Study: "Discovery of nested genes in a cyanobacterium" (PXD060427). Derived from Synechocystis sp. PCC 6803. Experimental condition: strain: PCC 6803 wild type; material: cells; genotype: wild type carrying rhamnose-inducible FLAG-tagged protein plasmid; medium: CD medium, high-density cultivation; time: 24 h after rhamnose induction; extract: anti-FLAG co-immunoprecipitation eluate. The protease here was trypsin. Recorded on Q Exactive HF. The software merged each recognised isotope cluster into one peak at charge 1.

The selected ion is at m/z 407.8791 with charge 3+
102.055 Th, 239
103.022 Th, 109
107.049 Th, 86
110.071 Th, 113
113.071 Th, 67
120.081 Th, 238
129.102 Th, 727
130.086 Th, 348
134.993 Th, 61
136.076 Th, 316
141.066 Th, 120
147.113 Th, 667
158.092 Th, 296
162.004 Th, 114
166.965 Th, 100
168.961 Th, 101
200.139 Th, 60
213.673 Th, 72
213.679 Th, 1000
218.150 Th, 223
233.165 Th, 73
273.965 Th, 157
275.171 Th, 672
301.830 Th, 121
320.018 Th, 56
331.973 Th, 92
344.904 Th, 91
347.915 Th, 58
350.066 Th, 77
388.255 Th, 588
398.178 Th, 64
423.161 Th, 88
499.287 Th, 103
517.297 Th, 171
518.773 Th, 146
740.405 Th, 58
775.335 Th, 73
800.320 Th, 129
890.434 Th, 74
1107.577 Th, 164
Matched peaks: 102.055 is Imm-E, 120.081 is Imm-F, 129.102 is y1-H2O, 130.086 is y1-NH3, 147.113 is y1, 158.092 is a2, 200.139 is y2-H2O, 218.150 is y2, 275.171 is y3, 388.255 is y4, 499.287 is y5-H2O, 517.297 is y5, 518.773 is y9 2+, 1107.577 is y10
Possible identities:
1. NADRFTELGAK, probability 0.99
Mods: none
Chemical formula: C52H84N16O18
Mass error: +0.4 ppm
Share of listed intensity explained: 57%
Taxon: Synechocystis sp.